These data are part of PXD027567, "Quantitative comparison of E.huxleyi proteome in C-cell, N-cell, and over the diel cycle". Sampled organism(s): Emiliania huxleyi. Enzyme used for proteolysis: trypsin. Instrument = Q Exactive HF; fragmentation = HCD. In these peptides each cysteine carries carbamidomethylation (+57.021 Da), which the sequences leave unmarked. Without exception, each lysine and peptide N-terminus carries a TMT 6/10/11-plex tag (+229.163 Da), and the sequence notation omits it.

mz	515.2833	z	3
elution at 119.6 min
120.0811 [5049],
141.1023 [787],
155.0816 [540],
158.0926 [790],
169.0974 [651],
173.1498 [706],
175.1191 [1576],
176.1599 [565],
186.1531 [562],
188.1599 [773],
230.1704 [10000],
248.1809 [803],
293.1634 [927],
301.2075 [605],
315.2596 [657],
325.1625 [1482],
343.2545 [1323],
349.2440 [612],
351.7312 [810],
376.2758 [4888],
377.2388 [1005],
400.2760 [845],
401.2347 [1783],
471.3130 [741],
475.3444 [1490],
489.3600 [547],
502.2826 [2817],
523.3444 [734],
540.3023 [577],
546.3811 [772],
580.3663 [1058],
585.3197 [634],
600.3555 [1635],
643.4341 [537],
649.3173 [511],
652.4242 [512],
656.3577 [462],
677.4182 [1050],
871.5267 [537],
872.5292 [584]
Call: GTNM[Oxidation]AFPGFK
P(correct): 98%
Formula: C65[13C]8H112N14[15N]2O18S
Precursor error: +0.7 ppm
Bond coverage: 6 of 9
Marked peaks: 376.2758 = y1, 523.3444 = y2, 580.3663 = y3, 677.4182 = y4, 502.2826 = b3, 649.3173 = b4, 585.3197 = b4-CH4SO, 656.3577 = b5-CH4SO, 120.0811 = imm. F, 230.1704 = whole tag